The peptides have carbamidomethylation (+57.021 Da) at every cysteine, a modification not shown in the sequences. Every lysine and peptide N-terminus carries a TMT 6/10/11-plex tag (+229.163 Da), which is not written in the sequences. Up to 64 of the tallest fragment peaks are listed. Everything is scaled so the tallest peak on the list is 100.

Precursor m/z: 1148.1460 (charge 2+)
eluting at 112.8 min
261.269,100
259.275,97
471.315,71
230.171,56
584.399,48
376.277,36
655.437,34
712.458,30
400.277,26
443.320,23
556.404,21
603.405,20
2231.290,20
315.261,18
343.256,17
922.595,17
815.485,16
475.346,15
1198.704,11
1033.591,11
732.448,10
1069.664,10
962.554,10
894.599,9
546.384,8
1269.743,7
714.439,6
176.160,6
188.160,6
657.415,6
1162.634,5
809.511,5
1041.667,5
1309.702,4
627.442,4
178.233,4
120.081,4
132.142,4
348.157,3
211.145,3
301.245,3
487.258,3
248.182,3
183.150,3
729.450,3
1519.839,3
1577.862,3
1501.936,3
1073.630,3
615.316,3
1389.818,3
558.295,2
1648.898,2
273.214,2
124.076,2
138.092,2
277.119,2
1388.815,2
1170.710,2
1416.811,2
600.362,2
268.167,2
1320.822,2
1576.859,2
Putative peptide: IGAIAGPLFEAFM(+15.99)EGAVK (99%)
Elemental formula: C101[13C]8H173N21[15N]2O28S | Theoretical neutral mass: 2294.2750 Da | Share of listed intensity explained: 69% | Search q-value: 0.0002 | Protein match: Acetyl-coenzyme A synthetase (acsA, P39062) | Residues: 122-139 | Species: Bacillus subtilis
Assigned peaks: 376.277 [y1] | 475.346 [y2] | 546.384 [y3] | 603.405 [y4] | 732.448 [y5] | 343.256 [b1] | 400.277 [b2] | 471.315 [b3] | 584.399 [b4] | 655.437 [b5] | 712.458 [b6] | 809.511 [b7] | 922.595 [b8] | 1069.664 [b9] | 1198.704 [b10] | 1269.743 [b11] | 1416.811 [b12] | 714.439 [y5-H2O] | 815.485 [y6-CH4SO] | 962.554 [y7-CH4SO] | 1033.591 [y8-CH4SO] | 1162.634 [y9-CH4SO] | 1309.702 [y10-CH4SO] | 1519.839 [y12-CH4SO] | 1576.859 [y13-CH4SO] | 315.261 [a1] | 443.320 [a3] | 556.404 [a4] | 627.442 [a5] | 894.599 [a8] | 1041.667 [a9] | 1170.710 [a10] | 1388.815 [a12] | 183.150 [internal-PL-CO] | 211.145 [internal-PL] | 268.167 [internal-GPL] | 277.119 [internal-FE] | 348.157 [internal-FEA] | 487.258 [internal-PLFE] | 558.295 [internal-PLFEA] | 120.081 [immonium F] | 230.171 [whole tag] | 1389.818 [a12 iso1] | 1577.862 [y13-CH4SO iso1]

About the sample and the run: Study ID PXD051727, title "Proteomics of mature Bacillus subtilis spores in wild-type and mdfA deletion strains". The sample under study is from Bacillus subtilis PY79. Experimental condition: strain: PY79; material: mature spores; extract: high pH reversed-phase peptide fraction; fraction: 7. The protease here was trypsin. Acquisition was done on Orbitrap Fusion.